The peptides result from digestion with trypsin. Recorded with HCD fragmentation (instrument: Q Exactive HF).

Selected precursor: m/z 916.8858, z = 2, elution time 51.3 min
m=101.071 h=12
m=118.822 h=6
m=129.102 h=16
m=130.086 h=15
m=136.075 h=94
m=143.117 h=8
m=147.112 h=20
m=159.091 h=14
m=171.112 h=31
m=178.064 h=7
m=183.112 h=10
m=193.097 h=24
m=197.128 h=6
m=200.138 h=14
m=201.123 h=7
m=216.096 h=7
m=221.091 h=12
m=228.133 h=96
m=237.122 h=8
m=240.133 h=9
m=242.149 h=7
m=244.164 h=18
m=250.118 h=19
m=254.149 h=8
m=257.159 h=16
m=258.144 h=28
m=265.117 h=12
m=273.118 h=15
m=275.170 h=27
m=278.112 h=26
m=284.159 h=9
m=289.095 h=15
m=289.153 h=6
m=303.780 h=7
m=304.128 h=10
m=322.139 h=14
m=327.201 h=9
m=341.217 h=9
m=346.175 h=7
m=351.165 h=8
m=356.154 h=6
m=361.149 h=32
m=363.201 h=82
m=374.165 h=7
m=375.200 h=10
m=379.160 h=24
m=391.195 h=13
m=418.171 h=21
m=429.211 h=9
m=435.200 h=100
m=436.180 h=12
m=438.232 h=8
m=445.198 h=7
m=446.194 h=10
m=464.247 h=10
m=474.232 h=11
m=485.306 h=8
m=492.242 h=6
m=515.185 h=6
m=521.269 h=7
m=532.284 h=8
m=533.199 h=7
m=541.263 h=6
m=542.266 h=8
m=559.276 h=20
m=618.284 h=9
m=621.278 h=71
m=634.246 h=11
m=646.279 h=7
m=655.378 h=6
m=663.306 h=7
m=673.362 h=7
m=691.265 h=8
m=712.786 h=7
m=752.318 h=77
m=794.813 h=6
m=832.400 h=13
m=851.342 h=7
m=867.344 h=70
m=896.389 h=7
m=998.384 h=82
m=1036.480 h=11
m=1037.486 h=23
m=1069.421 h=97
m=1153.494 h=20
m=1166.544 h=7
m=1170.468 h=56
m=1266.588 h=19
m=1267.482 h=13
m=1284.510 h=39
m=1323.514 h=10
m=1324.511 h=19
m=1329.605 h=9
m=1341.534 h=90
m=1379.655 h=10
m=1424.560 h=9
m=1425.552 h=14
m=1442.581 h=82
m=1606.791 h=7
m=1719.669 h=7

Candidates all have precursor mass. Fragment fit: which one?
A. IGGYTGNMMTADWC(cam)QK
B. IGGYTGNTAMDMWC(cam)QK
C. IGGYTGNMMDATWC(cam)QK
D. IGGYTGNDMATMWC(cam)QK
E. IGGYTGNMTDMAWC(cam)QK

Chosen: B (IGGYTGNTAMDMWC(cam)QK). b and y ions matched in the spectrum: 14 for A, 18 for B, 14 for C, 15 for D and 14 for E.

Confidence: very strong, 99%
Matched peaks: y3+ (435.200), y8+ (1069.421), b3+ (228.133), Imm-Y (136.075), y11+ (1341.534), y12+ (1442.581), a4+ (363.201), y7+ (998.384), y5+ (752.318), y4+ (621.278), y6+ (867.344), y9+ (1170.468), y10+ (1284.510), b2+ (171.112), y2-NH3+ (258.144), y2+ (275.170), internal-GGY (278.112), internal-GGYT (379.160), internal-GY-CO (193.097), y3-NH3+ (418.171), y1+ (147.112), y11-NH3+ (1324.511), y1-H2O+ (129.102), y2-H2O+ (257.159), y1-NH3+ (130.086), internal-TGN (273.118), internal-C(cam)Q (289.095), y12-NH3+ (1425.552), a3+ (200.138), Imm-W (159.091), internal-GYT (322.139), y10-NH3+ (1267.482), b4+ (391.195), Imm-Q (101.071), internal-YT (265.117), internal-YTGN (436.180), internal-GY (221.091), b5-H2O+ (474.232), y10-NH3++ (634.246), internal-GYT-H2O (304.128), y11-H2O+ (1323.514), a5+ (464.247), y12-H2O+ (1424.560), internal-YT-CO (237.122), a2+ (143.117), y15+ (1719.669), b7+ (663.306), b7-NH3+ (646.279), internal-TGNT (374.165), internal-NT (216.096), y15-H2O++ (851.342), y12-H2O++ (712.786), y13-NH3++ (794.813), b5+ (492.242)